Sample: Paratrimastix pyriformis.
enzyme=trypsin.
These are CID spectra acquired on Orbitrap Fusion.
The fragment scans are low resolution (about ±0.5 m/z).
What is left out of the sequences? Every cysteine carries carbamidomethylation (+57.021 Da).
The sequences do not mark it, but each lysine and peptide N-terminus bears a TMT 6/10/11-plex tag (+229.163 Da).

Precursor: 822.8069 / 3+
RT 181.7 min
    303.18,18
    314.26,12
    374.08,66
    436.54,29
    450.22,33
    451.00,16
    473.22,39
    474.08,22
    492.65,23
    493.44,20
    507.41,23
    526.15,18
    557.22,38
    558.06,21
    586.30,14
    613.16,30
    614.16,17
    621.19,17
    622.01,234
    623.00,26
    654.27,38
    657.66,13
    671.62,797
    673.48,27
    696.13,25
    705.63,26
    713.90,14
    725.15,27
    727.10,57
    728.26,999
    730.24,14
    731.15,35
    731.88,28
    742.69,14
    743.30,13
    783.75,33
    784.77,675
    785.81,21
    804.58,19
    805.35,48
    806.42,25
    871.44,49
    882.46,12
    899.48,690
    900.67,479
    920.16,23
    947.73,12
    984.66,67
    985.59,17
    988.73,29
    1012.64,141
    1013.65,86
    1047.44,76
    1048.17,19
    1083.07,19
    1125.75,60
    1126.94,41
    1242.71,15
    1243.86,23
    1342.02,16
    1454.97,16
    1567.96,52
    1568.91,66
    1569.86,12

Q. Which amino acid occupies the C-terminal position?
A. Arginine [R].

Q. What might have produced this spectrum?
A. GLTEQLLEEVLLPESLVAQR
Assignment confidence: secure

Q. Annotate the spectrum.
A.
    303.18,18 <?>
    314.26,12 <?>
    374.08,66 <y3>
    436.54,29 <?>
    450.22,33 <y8^2>
    451.00,16 <?>
    473.22,39 <?>
    474.08,22 <?>
    492.65,23 <?>
    493.44,20 <?>
    507.41,23 <?>
    526.15,18 <?>
    557.22,38 <?>
    558.06,21 <?>
    586.30,14 <?>
    613.16,30 <y11^2>
    614.16,17 <?>
    621.19,17 <?>
    622.01,234 <b9^2>
    623.00,26 <?>
    654.27,38 <?>
    657.66,13 <?>
    671.62,797 <b10^2>
    673.48,27 <y6>
    696.13,25 <?>
    705.63,26 <?>
    713.90,14 <?>
    725.15,27 <?>
    727.10,57 <?>
    728.26,999 <b11^2>
    730.24,14 <?>
    731.15,35 <?>
    731.88,28 <?>
    742.69,14 <?>
    743.30,13 <?>
    783.75,33 <?>
    784.77,675 <b12^2>
    785.81,21 <?>
    804.58,19 <?>
    805.35,48 <?>
    806.42,25 <?>
    871.44,49 <b6>
    882.46,12 <?>
    899.48,690 <y8>
    900.67,479 <y8 M+1>
    920.16,23 <?>
    947.73,12 <?>
    984.66,67 <b7>
    985.59,17 <b7 M+1>
    988.73,29 <b16-H2O^2>
    1012.64,141 <y9>
    1013.65,86 <y9 M+1>
    1047.44,76 <b17^2>
    1048.17,19 <?>
    1083.07,19 <?>
    1125.75,60 <y10>
    1126.94,41 <y10 M+1>
    1242.71,15 <?>
    1243.86,23 <?>
    1342.02,16 <?>
    1454.97,16 <?>
    1567.96,52 <b12>
    1568.91,66 <?>
    1569.86,12 <?>

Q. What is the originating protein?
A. Sister chromatid cohesion protein PDS5 B-B (PAPYR_274, A0ABQ8UVB2), residues 528 to 547.

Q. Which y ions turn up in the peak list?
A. y3, y6, y8, y9, y10 and y11.